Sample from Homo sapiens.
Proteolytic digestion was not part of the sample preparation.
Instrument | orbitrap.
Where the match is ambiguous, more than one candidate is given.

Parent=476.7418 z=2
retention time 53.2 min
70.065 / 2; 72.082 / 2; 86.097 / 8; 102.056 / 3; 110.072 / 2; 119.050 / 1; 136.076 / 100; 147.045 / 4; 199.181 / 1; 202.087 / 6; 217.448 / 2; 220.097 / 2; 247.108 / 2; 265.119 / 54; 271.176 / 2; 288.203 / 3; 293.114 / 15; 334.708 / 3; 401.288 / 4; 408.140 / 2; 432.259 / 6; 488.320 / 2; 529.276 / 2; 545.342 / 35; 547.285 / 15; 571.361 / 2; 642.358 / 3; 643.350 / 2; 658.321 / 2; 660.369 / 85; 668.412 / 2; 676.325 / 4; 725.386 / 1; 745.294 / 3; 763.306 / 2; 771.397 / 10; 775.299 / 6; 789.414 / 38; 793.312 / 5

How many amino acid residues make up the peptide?
The peptide has 8 residues.

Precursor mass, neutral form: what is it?
Computed: 951.469 Da. Method: (m/z − 1.00728) × 2.

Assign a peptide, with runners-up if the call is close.
YEDGSIRI 0.99

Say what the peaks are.
86.097,immonium L/I
102.056,immonium E
136.076,immonium Y
265.119,a2
271.176,y2-NH3
288.203,y2
293.114,b2
401.288,y3
408.140,b3
488.320,y4
545.342,y5
642.358,y6-H2O
660.369,y6
771.397,y7-H2O
789.414,y7

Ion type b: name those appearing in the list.
b2 and b3.